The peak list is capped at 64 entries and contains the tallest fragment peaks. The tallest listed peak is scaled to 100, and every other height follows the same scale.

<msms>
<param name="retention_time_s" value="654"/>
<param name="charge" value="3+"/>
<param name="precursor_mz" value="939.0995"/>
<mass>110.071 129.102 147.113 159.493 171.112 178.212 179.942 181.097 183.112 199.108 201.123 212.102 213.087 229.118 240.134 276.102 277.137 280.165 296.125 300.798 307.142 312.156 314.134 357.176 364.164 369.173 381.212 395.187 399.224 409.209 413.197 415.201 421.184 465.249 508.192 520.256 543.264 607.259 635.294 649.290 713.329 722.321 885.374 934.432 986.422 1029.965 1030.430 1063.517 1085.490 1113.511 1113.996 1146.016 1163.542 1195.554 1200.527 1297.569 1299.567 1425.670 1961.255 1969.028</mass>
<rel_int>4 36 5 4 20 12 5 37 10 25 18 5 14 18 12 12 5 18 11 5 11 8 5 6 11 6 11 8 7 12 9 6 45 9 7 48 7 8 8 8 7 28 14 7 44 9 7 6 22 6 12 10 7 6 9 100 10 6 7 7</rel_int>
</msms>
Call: IDPTVTM[Oxidation]MQVEEKPDVTYSDVGGC[Carbamidomethyl]K - low, 55%; IDPTVTMM[Oxidation]QVEEKPDVTYSDVGGC[Carbamidomethyl]K - low, 40%
The site of the modification is ambiguous.
Annotation, taking the likeliest candidate: 147.113 (y(1) +K) | 307.142 (y(2) +C[Carbamidomethyl]) | 364.164 (y(3) +G) | 421.184 (y(4) +G) | 520.256 (y(5) +V) | 722.321 (y(7) +SD) | 885.374 (y(8) +Y) | 986.422 (y(9) +T) | 1085.490 (y(10) +V) | 1200.527 (y(11) +D) | 1297.569 (y(12) +P) | 649.290 (y(12)^2+) | 1425.670 (y(13) +K) | 713.329 (y(13)^2+) | 229.118 (b(2) +ID) | 129.102 (y(1)-H2O) | 409.209 (b(4)-H2O) | 201.123 (a(2)) | 171.112 (PT-CO internal) | 181.097 (PT-H2O internal) | 199.108 (PT internal) | 213.087 (DP internal) | 296.125 (DPT-H2O internal) | 312.156 (PDV internal) | 314.134 (DPT internal) | 357.176 (QVE internal) | 399.224 (PTVT internal) | 508.192 (TM[Oxidation]MQ internal)

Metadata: The proteins were cleaved with trypsin. Instrument = Orbitrap Fusion Lumos.